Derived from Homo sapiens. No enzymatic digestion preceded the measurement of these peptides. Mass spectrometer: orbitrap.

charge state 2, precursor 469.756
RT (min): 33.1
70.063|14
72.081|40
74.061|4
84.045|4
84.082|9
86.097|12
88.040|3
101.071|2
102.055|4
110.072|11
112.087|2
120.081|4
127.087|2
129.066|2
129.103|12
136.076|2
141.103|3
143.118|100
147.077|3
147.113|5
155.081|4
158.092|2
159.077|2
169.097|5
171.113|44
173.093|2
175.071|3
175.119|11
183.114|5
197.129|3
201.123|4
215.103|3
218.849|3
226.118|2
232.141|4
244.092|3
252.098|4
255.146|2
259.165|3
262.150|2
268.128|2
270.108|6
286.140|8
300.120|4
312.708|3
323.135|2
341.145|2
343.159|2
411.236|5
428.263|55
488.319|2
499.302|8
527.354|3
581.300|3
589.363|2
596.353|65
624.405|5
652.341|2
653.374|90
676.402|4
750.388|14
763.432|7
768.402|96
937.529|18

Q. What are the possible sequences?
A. AVDGPAPVGR
Certainty: near certain, 99%

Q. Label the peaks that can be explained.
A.
72.081,immonium V
88.040,immonium D
112.087,immonium R-NH3
127.087,GP-CO internal
141.103,PA-CO internal
143.118,a2
155.081,GP internal
158.092,y1-NH3
169.097,PA internal
171.113,b2
175.119,y1
197.129,PV internal
215.103,VD internal
226.118,GPA internal
232.141,y2
268.128,b3-H2O
270.108,DGP internal
286.140,b3
341.145,DGPA internal
343.159,b4
411.236,y4-NH3
428.263,y4
499.302,y5
596.353,y6
653.374,y7
750.388,y8-H2O
768.402,y8

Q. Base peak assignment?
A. The peak at m/z 143.118 is the ion a2, which here means the first 2 residues (AV), charge 1+, minus CO.

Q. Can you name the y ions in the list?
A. y1, y2, y4, y5, y6, y7 and y8.

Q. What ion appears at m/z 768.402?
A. The m/z 768.402 peak is y8, meaning the last 8 residues (DGPAPVGR), charge 1+.

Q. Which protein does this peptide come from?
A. Ribonuclease H2 subunit C (RNASEH2C, Q8TDP1), residues 37 to 46.